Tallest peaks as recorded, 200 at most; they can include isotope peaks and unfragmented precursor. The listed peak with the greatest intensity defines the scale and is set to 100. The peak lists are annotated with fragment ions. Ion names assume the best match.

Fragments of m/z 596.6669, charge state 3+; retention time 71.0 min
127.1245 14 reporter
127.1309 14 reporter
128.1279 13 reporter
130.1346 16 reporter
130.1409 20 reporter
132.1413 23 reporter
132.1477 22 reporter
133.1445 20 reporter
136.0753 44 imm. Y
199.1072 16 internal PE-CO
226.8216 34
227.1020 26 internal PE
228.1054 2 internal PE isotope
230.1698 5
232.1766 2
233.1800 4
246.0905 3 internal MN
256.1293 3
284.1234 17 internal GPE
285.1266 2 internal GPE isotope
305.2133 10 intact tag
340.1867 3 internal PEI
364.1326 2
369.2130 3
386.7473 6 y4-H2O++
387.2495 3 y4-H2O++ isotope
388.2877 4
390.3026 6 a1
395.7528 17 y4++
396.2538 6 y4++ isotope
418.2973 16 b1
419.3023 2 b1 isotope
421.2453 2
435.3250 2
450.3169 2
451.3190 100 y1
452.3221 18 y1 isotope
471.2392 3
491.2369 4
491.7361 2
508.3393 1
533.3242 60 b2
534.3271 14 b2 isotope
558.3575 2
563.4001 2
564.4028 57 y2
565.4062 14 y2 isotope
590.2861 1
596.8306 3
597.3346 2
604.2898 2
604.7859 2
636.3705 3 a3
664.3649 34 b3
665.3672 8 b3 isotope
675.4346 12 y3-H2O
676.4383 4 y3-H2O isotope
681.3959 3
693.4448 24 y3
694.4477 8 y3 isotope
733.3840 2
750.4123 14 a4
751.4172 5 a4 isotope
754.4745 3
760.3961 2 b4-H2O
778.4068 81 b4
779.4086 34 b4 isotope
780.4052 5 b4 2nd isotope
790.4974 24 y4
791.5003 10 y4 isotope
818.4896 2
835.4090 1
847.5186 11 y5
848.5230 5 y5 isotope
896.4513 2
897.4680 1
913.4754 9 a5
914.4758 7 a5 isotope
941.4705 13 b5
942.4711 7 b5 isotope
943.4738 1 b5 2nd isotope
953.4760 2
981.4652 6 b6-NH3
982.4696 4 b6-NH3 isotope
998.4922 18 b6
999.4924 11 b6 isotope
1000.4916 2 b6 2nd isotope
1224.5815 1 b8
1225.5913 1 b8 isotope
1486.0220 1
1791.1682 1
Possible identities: {"[+304.2071]-LDMNYGPEIK[+304.2071]": "99%"}
Modified residues: a TMTpro tag on the N-terminus and a TMTpro tag on K10
Chemical formula: C68[13C]14H132N14[15N]4O23S
Precursor mass error: +0.2 ppm
Explained intensity: 90%
Protein's organism: Bdellovibrio bacteriovorus
Neutral mass: 1786.979 Da
Order not shown by the fragments: none

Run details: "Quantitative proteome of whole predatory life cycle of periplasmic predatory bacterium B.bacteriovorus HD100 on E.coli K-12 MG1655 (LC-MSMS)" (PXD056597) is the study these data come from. Organism: Bdellovibrio bacteriovorus HD100. Sample conditions: strain: HD100 and K-12 MG1655; material: cell pellet; genotype: wild type; medium: Ca/HEPES buffer. For digestion, trypsin was used. The instrument was Orbitrap Fusion Lumos.